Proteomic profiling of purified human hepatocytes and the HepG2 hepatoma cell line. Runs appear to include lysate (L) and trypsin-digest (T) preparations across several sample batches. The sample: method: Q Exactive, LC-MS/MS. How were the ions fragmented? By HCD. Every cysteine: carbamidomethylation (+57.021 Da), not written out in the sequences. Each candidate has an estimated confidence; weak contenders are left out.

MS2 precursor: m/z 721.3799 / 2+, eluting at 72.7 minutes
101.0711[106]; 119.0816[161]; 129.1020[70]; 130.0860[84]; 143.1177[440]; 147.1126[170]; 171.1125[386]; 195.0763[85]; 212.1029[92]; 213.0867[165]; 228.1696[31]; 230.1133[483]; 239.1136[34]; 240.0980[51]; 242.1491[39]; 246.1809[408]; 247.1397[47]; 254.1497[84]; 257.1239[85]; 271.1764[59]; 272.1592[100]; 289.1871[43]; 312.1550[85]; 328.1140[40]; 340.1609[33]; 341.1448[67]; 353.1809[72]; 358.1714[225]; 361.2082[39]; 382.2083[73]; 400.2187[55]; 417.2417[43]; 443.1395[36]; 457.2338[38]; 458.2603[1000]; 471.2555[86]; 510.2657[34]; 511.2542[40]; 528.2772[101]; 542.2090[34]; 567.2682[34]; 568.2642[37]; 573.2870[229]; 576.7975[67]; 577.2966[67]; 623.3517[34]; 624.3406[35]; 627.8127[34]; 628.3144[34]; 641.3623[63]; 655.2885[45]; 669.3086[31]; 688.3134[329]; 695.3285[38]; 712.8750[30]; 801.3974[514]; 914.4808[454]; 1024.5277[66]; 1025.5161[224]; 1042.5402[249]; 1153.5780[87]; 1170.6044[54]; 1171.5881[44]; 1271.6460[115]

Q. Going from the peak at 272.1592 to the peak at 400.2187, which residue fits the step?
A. The residue matching the gap of 128.0595 is glutamine (Q), residue mass 128.0586.

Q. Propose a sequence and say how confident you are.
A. AVTQQLLDDPDVK - 99%

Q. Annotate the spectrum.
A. y4 (458.2603) | y7 (801.3974) | TQ internal (230.1133) | y8 (914.4808) | a2 (143.1177) | y2 (246.1809) | b2 (171.1125) | y6 (688.3134) | y9 (1042.5402) | y5 (573.2870) | TQQ internal (358.1714) | y9-NH3 (1025.5161) | y1 (147.1126) | DP internal (213.0867) | y11 (1271.6460) | Q immonium (101.0711) | b5 (528.2772) | b3 (272.1592) | TQ-H2O internal (212.1029) | y10-NH3 (1153.5780) | TQQL internal (471.2555) | QQ internal (257.1239) | PDV internal (312.1550) | b3-H2O (254.1497) | y1-NH3 (130.0860) | b4-H2O (382.2083) | y1-H2O (129.1020) | y10-H2O 2+ isotope (577.2966) | y10-H2O 2+ (576.7975) | y9-H2O (1024.5277) | b6 (641.3623) | b4 (400.2187) | y10 (1170.6044) | DDP internal (328.1140) | b5-NH3 (511.2542) | y3 (361.2082) | QL internal (242.1491) | DDPD internal (443.1395) | b6-NH3 (624.3406) | b6-H2O (623.3517) | b5-H2O (510.2657) | y11-NH3 2+ isotope (628.3144) | y11-NH3 2+ (627.8127) | TQQ-H2O internal (340.1609) | y2-H2O (228.1696)

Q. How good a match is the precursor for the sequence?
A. That is an error of -0.5 ppm, since the calculated m/z is 721.3803.